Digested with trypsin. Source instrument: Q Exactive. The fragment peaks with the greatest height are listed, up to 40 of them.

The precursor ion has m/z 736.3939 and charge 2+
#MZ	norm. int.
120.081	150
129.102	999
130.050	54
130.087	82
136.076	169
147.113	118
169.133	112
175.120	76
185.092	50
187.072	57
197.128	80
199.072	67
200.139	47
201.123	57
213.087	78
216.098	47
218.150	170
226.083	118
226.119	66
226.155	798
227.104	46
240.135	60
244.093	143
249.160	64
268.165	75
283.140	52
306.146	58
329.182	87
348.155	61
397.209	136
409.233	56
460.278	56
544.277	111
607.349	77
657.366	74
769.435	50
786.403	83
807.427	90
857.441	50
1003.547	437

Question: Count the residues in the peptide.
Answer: A total of 13 residues.

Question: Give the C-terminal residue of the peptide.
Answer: K, lysine.

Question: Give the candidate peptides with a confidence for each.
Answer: ENPKPVAEFLEAK
How sure: 99%

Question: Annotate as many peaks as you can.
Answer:
y1-H2O: 129.102
y9: 1003.547
y2: 218.150
F immonium: 120.081
b2: 244.093
internal PVAE: 397.209
y1: 147.113
b2-H2O: 226.083
internal PVAEF: 544.277
y7: 807.427
y3-H2O: 329.182
y1-NH3: 130.087
y5: 607.349
internal PVA: 268.165
internal PVAEFL: 657.366
internal AEF: 348.155
y2-NH3: 201.123
y4: 460.278
y2-H2O: 200.139
a2: 216.098